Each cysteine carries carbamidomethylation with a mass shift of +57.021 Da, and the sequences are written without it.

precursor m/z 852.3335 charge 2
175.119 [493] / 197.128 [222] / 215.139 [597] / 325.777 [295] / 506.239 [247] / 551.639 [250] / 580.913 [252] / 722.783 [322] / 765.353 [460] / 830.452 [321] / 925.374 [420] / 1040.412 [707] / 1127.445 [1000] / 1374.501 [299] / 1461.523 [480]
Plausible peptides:
* EISSCSN[+0.9840]CEDFQAR | almost certain
Share of listed intensity explained: 70% | Bond coverage: 7 of 13 | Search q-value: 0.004 | Protein's organism: Aquifex aeolicus
Ions assigned: 175.119 = y1; 215.139 = a2; 765.353 = y6; 925.374 = y7; 1040.412 = y8; 1127.445 = y9; 1374.501 = y11; 1461.523 = y12

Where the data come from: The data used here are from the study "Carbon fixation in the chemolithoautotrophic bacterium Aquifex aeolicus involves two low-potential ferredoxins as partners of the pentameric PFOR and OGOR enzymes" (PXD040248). Sample species: Aquifex aeolicus. Recorded for this sample: strain: VF5; material: cells; medium: SME mineral medium with thiosulfate under H2/CO2; time: late exponential phase; extract: total protein extract (5% SDS), S-Trap digestion. Protein cleavage by trypsin. MS2 spectra: HCD, acquired on Q Exactive.